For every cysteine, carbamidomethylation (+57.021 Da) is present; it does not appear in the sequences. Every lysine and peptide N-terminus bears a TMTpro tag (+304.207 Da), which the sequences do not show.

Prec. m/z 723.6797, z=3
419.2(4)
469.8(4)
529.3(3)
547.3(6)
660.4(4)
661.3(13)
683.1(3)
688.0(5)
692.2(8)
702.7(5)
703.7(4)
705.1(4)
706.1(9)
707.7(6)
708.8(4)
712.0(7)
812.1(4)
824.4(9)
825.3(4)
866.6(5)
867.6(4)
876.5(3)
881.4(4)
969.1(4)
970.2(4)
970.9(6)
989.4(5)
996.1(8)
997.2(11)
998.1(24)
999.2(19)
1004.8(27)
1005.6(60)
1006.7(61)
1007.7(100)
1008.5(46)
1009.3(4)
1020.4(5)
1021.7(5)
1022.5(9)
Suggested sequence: NQGGYGGSSSSSSYGSGR[Methyl]R
Match probability: 35%
Could also be: something unlisted 65%
What each peak is:
- 419.2: b1
- 547.3: b2
- 661.3: b4
- 824.4: b5
- 881.4: b6
- 998.1: b18^2
- 825.3: b5 iso1

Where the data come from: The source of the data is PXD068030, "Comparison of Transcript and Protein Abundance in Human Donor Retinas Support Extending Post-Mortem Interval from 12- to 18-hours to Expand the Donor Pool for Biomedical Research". The sample was sourced from Homo sapiens. Experimental condition: material: retina (macular punch inferior to fovea); mixed in multiplex: post-mortem interval 12 h and 18 h, 7 donors; fraction: high pH fraction 20% acetonitrile. The sample was digested using trypsin. Instrument: Orbitrap Eclipse; fragmentation: CID. Fragment tolerance: 0.5 m/z.